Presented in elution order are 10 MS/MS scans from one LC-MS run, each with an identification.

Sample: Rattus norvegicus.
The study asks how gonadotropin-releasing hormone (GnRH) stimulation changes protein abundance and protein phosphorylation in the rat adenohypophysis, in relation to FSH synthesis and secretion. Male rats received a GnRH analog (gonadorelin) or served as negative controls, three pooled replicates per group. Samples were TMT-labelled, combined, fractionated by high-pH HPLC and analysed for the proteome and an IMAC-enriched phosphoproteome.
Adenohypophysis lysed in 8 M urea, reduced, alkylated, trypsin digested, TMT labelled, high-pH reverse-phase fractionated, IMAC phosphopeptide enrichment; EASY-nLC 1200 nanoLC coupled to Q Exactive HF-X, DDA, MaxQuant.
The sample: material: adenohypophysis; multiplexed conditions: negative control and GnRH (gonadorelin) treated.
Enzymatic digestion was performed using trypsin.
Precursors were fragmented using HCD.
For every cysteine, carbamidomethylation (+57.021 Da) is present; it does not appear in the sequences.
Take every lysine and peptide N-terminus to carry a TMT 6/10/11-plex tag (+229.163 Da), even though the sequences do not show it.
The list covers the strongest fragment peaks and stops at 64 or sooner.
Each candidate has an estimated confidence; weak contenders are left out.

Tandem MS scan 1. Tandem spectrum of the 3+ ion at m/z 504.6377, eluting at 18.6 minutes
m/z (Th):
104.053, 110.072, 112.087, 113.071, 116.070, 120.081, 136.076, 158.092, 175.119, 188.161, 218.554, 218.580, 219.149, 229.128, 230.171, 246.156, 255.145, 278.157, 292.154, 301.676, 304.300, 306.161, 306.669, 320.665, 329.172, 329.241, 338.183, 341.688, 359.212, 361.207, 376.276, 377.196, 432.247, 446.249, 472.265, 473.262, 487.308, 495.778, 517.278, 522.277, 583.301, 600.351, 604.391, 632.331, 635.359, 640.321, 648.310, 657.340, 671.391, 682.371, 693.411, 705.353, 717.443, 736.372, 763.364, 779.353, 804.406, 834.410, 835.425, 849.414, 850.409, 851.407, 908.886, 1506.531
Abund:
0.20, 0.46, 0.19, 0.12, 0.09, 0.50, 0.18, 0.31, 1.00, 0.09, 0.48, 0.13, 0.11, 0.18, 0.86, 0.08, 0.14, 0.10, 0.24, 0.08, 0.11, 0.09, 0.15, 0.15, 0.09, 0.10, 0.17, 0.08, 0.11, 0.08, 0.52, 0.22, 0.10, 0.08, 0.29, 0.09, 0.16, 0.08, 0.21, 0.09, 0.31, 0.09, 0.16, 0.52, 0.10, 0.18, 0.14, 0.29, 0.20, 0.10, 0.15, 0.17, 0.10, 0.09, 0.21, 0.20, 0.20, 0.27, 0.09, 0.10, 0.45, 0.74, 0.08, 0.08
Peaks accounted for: immonium H 110.072; tag ion 230.171; b3++ 292.154; b4++ 341.688; b1 359.212; y1 376.276; b2 446.249; b3 583.301; b4 682.371; y4 717.443
Likeliest peptide: ESHVINQVK (probable, 90%)

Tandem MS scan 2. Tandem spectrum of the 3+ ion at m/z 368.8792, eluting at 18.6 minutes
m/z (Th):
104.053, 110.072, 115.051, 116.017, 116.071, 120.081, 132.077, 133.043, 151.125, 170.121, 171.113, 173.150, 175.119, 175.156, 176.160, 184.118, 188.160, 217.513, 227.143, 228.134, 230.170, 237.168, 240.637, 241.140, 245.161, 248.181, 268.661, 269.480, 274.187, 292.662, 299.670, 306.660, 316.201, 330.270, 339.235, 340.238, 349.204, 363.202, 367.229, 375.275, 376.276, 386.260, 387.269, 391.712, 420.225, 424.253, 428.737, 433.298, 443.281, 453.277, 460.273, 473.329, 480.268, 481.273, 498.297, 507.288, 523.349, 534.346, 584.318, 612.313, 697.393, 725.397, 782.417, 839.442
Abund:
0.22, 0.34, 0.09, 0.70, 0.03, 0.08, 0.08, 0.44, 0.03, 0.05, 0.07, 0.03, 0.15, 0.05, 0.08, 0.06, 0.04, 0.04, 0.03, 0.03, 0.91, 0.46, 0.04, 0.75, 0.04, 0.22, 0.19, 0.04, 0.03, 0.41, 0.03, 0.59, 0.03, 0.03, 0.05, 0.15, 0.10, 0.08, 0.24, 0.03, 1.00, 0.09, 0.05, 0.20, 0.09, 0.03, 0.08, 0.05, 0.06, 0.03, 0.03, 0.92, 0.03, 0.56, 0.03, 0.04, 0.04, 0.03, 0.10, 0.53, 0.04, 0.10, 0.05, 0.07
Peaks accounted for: immonium M 104.053; immonium H 110.072; immonium F 120.081; y1 175.119; b1++ 184.118; tag ion 230.170; y2 274.187; a1 339.235; precursor-NH3+++ 363.202; b1 367.229; y3 387.269; b2 424.253; b3-CH4SO 507.288; y4 534.346
Likeliest peptide: HGM[Oxidation]FLVR (probable, 90%)
Likely co-fragmented peptide: HNMLGGCPK, 4+, precursor 368.70. Ions: y1 376.276; y2 473.329; b2 481.273; b3 612.313; b4 725.397; b5 782.417; b6 839.442

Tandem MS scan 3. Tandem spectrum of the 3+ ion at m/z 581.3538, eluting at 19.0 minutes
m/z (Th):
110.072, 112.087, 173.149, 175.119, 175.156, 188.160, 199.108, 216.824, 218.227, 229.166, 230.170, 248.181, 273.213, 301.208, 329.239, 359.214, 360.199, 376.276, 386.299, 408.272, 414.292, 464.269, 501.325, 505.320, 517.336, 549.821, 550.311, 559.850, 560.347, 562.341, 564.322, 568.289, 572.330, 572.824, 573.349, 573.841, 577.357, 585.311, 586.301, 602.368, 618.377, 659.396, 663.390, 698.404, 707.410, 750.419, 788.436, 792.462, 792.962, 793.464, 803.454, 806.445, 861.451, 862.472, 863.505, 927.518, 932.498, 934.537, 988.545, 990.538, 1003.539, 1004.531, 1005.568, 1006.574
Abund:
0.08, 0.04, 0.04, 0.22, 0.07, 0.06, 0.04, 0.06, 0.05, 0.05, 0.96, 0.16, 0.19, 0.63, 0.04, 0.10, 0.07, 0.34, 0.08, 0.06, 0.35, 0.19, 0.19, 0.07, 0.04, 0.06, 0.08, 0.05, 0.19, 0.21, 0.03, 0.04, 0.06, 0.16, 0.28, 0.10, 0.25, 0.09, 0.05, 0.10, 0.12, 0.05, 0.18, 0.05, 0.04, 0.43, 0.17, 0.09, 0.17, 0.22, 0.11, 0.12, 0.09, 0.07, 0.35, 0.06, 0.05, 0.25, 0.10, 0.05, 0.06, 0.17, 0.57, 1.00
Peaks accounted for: tag ion 230.170; b1 329.239; y1 376.276; b3++ 408.272; b5++ 505.320; y3 618.377; y8-H2O++ 698.404; y8++ 707.410; y6 927.518
Likeliest peptide: VEKPPDNQK (probable, 90%)

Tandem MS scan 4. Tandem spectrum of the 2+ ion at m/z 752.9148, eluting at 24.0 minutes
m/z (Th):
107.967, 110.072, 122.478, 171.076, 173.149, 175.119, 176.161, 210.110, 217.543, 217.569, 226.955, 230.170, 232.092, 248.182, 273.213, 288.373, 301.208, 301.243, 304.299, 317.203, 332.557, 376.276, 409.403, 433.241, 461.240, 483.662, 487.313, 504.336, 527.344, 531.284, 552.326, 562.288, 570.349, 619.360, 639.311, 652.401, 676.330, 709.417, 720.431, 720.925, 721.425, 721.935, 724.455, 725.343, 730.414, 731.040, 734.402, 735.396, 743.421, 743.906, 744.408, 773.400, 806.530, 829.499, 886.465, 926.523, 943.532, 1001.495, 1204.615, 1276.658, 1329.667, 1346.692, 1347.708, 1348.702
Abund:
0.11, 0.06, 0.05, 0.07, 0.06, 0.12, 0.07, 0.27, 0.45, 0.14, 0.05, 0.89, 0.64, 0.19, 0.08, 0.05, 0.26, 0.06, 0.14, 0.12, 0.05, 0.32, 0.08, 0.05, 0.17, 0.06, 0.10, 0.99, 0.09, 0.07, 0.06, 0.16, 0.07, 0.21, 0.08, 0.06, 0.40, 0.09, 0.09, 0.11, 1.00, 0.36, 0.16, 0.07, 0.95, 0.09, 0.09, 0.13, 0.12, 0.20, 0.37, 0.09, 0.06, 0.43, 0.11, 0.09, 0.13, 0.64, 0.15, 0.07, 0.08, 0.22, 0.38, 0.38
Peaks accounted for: tag ion 230.170; a1 273.213; b1 301.208; y1 376.276; a2 433.241; b2 461.240; y2-NH3 487.313; y2 504.336; b3 562.288; y3 619.360; b4 676.330; precursor-H2O++ 743.906; precursor-NH3++ 744.408; y5 829.499; b6 886.465; y6-NH3 926.523; y6 943.532; b7 1001.495; y8 1204.615
Likeliest peptide: ACTNPIDQK (secure, 99%)

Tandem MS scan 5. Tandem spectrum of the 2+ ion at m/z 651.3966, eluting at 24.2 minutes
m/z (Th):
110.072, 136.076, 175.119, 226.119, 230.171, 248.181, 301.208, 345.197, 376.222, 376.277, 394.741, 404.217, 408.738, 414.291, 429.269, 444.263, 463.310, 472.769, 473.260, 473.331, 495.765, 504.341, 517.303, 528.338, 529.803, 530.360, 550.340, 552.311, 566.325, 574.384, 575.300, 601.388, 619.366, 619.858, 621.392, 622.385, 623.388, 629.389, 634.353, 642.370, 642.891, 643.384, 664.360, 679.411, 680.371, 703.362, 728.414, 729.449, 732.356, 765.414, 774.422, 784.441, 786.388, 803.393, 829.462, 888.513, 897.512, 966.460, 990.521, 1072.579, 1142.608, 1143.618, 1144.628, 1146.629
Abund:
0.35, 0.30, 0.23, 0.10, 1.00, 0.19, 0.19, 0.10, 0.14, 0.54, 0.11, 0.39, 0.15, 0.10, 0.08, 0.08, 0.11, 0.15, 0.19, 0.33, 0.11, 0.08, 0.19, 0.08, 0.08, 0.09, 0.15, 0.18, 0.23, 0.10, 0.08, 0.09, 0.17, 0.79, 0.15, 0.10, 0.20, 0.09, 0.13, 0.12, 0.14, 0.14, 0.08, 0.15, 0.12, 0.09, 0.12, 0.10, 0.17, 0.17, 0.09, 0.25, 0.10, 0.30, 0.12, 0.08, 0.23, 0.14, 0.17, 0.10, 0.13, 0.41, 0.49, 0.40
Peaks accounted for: tag ion 230.171; b1 301.208; y1 376.277; b2 414.291; y2 473.331; b3 528.338; y3 574.384; precursor-NH3++ 642.891; b5 728.414; b6 829.462; y6 888.513
Likeliest peptide: ALNAETPK (probable, 90%)

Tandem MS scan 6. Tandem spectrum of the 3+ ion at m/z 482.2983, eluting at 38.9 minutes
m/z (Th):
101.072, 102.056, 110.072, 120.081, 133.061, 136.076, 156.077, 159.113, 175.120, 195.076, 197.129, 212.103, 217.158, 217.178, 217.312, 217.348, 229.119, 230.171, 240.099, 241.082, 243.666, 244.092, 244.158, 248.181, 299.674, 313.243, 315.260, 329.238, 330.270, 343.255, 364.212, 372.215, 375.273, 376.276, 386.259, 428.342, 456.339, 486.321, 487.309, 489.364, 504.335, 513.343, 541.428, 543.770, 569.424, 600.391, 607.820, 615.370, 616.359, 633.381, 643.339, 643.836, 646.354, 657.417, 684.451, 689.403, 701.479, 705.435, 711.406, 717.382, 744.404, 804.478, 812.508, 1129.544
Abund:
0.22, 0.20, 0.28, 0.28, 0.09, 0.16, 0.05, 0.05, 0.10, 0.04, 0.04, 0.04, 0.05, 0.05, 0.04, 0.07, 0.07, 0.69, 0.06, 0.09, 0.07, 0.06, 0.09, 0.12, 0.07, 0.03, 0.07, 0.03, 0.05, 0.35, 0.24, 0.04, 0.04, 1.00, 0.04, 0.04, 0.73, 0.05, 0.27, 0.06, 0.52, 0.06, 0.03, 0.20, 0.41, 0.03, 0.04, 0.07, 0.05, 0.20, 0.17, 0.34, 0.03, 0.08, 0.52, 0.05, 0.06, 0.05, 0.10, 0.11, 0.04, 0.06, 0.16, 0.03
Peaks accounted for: immonium Q 101.072; immonium E 102.056; int LD 229.119; tag ion 230.171; int DQ 244.092; y2-NH3++ 244.158; a1 315.260; b1 343.255; y4-H2O++ 372.215; y1 376.276; a2 428.342; b2 456.339; y2-H2O 486.321; y2-NH3 487.309; y2 504.335; a3 541.428; b3 569.424; y3-H2O 615.370; y3 633.381; b4 684.451; y4-NH3 744.404; b5 812.508
Likeliest peptide: LLLDQEQK (secure, 99%)

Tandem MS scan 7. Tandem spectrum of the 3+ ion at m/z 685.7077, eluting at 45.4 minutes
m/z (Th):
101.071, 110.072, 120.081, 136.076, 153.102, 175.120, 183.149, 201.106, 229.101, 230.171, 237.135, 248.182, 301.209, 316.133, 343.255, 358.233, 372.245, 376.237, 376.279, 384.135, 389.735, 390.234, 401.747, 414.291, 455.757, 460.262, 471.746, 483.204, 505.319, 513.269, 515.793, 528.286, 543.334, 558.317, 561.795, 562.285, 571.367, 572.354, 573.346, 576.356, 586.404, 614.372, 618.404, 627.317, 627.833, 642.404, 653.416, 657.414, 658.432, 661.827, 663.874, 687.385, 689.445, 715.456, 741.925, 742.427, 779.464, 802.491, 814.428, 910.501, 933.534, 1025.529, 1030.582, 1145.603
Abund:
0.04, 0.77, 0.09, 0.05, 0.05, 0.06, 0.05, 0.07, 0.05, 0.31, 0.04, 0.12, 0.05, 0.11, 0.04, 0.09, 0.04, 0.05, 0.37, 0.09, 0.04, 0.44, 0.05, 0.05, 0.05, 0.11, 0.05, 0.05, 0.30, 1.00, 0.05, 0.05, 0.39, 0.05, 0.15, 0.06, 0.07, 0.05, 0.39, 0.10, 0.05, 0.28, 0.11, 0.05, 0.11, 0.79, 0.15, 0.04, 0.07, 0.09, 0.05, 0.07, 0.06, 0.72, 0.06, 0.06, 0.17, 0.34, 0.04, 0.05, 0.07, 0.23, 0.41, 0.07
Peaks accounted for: immonium H 110.072; int PM-CO 201.106; int PM 229.101; tag ion 230.171; int VH 237.135; b1 301.209; int PMS 316.133; y4++ 358.233; y1 376.279; int HMD 384.135; b5++ 390.234; y5++ 401.747; b2 414.291; b6++ 455.757; int VHMD 483.204; y2 505.319; b7++ 513.269; y7++ 515.793; b3 543.334; b8++ 561.795; y3 618.404; b9++ 627.317; b4 642.404; b10-H2O++ 661.827; y4 715.456; b5 779.464; y5 802.491; b6 910.501; y6 933.534; b7 1025.529; y7 1030.582; y8 1145.603
Likeliest peptide: ALEVHMDPMSPLEK (secure, 99%)

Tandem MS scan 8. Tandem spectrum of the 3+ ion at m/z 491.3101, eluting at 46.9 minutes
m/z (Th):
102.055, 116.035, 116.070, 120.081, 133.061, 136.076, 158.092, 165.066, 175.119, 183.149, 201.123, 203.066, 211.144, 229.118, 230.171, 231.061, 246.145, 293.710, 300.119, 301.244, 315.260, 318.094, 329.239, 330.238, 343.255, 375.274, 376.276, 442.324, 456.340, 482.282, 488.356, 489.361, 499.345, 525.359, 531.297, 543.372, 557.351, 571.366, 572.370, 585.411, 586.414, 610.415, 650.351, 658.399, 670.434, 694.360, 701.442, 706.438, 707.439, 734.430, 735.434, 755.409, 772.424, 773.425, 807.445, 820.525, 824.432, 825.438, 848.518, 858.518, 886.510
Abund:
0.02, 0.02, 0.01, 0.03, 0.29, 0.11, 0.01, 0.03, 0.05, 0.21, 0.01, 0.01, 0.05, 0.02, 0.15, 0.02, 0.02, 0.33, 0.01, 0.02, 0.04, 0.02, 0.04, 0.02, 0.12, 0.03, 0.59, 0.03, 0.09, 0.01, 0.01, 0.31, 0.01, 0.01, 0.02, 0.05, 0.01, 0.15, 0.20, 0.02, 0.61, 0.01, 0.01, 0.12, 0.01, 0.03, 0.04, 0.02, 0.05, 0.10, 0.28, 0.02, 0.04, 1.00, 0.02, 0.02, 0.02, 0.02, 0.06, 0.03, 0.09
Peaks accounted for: int IP-CO 183.149; int LS 201.123; int SD 203.066; int IP 211.144; int DI 229.118; tag ion 230.171; int DD 231.061; y3++ 293.710; a1 315.260; int SDD 318.094; b1 343.255; y1 376.276; b2 456.340; y2 489.361; b3-H2O 525.359; b3 543.372; y3 586.414; b4 658.399; b5-H2O 755.409; b5 773.425; a6 858.518; b6 886.510
Likeliest peptide: ILSDDIPIK (secure, 99%)

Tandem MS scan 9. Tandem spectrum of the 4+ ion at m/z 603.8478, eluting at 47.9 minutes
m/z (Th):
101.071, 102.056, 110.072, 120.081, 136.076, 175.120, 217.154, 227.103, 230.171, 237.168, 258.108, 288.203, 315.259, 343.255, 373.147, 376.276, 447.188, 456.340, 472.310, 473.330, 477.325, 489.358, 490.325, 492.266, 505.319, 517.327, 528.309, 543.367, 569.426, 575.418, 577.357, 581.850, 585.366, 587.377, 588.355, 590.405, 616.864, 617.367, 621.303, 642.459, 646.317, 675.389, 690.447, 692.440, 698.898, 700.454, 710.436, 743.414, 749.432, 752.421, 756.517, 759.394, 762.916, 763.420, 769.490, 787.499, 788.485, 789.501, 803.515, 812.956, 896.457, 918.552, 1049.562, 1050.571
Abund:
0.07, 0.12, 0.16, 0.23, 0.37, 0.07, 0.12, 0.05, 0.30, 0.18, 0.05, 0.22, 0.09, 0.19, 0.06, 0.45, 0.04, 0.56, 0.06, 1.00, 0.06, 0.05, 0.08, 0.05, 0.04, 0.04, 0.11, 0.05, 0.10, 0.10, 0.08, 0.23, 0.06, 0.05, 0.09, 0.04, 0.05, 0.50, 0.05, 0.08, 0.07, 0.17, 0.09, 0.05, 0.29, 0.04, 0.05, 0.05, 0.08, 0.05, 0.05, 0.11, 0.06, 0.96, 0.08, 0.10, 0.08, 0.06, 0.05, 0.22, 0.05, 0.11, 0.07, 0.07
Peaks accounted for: immonium E 102.056; immonium F 120.081; immonium Y 136.076; tag ion 230.171; y2++ 237.168; y1 376.276; y2 473.330; b5++ 517.327; b6++ 581.850; y3 588.355; b7++ 617.367; y4 675.389; b8++ 698.898; b9++ 763.420; b10++ 812.956
Likeliest peptide: FKEVAEAYEVLSDPK (secure, 99%)

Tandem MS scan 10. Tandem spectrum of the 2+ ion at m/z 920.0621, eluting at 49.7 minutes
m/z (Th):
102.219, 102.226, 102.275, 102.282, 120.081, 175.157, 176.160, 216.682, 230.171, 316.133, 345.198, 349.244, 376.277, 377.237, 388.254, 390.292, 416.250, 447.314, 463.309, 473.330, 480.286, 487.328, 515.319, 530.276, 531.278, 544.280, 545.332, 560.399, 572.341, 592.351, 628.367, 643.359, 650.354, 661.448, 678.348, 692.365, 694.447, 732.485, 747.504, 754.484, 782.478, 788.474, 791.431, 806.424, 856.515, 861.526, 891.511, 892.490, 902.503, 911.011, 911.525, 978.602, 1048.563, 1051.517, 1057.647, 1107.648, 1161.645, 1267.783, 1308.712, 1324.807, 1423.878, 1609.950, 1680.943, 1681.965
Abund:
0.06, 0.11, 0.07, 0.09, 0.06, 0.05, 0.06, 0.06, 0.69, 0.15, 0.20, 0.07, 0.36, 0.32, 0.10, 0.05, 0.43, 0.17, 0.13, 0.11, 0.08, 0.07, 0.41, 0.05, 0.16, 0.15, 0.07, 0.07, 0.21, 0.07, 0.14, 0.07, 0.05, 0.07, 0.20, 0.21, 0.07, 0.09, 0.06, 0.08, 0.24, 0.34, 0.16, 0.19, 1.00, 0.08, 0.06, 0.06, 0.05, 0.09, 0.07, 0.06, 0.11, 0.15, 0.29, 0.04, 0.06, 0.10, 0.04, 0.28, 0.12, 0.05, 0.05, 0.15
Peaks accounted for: tag ion 230.171; y1 376.277; a1 388.254; b1 416.250; y2 447.314; a2 487.328; b2 515.319; y3 560.399; b3 572.341; y4 661.448; y5 732.485; a5 754.484; b5 782.478; y6 861.526; b7 978.602; y8 1057.647; b8 1107.648; y10 1267.783; y11 1324.807; y12 1423.878
Likeliest peptide: WVGPLPVEATLAK (secure, 99%)